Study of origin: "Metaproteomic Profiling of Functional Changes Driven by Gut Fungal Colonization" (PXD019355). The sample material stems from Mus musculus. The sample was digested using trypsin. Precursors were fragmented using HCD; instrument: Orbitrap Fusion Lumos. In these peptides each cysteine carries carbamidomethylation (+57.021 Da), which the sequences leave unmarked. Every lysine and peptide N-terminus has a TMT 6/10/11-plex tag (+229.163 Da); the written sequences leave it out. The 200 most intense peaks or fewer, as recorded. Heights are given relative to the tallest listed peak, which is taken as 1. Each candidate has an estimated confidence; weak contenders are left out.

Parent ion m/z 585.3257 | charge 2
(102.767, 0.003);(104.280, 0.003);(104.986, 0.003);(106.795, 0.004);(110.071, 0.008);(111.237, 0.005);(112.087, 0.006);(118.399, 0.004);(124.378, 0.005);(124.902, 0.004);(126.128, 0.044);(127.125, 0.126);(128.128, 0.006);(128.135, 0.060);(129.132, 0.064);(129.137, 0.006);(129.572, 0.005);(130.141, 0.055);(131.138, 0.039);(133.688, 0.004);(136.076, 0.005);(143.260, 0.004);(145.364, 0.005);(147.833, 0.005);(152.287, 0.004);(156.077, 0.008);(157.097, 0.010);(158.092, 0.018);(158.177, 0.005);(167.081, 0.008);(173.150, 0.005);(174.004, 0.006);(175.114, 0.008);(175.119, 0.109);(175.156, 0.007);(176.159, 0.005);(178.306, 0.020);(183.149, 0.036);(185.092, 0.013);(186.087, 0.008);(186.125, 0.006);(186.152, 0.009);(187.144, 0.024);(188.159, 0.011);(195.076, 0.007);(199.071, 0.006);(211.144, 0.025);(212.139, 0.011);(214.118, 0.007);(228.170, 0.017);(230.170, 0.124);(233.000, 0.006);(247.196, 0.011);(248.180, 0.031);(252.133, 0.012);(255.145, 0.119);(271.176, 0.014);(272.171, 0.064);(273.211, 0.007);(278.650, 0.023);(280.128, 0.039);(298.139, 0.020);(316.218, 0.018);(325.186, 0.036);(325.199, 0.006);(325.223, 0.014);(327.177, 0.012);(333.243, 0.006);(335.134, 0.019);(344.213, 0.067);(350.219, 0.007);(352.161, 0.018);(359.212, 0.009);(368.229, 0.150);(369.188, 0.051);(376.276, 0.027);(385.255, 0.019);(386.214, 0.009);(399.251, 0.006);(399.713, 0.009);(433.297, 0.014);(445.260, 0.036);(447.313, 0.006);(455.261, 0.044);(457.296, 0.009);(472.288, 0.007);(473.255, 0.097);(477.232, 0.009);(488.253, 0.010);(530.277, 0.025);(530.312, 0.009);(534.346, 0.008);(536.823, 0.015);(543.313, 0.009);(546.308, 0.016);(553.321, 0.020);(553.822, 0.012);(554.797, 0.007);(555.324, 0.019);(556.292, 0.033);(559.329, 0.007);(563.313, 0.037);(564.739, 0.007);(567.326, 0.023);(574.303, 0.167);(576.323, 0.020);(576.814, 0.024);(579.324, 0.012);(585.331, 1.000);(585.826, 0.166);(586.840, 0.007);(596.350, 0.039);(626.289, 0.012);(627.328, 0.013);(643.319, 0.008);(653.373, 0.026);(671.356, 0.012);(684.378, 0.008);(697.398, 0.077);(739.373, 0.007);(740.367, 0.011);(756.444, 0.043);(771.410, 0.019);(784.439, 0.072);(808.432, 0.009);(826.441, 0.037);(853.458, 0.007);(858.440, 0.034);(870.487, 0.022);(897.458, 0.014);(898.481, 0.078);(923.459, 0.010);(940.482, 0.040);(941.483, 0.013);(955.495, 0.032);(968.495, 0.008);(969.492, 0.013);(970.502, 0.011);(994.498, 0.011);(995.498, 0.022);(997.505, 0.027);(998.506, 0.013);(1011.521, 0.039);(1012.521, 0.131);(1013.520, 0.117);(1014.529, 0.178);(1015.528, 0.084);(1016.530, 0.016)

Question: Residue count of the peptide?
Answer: Residue count: 8.

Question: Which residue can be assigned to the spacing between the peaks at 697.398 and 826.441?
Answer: Between the peaks lies a gap of 129.043, matching glutamate (E), for which the residue mass is 129.043.

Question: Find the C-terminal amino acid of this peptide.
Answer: Arginine (R)

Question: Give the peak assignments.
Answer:
m/z 175.119: y1 +R
m/z 272.171: y2 +P
m/z 386.214: y3 +N
m/z 596.350: y5 +PI
m/z 697.398: y6 +T
m/z 826.441: y7 +E
m/z 344.213: b1 +N
m/z 473.255: b2 +E
m/z 574.303: b3 +T
m/z 671.356: b4 +P
m/z 784.439: b5 +I
m/z 898.481: b6 +N
m/z 158.092: y1-NH3
m/z 255.145: y2-NH3
m/z 369.188: y3-NH3
m/z 579.324: y5-NH3
m/z 808.432: y7-H2O
m/z 556.292: b3-H2O
m/z 316.218: a1
m/z 445.260: a2
m/z 546.308: a3
m/z 756.444: a5
m/z 870.487: a6
m/z 576.323: p-H2O²⁺
m/z 576.814: p-NH3²⁺
m/z 325.186: int(PIN)
m/z 112.087: imm R-NH3
m/z 230.170: intact tag
m/z 126.128: tag reporter
m/z 127.125: tag reporter
m/z 128.128: tag reporter
m/z 128.135: tag reporter
m/z 129.132: tag reporter
m/z 129.137: tag reporter
m/z 130.141: tag reporter
m/z 131.138: tag reporter

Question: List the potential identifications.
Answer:
- NETPINPR (prob. 0.99)

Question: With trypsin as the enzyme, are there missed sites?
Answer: No missed cleavages.

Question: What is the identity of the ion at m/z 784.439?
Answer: m/z: 784.439 | Ion: b5 | Description: the first 5 residues (NETPI), charge 1+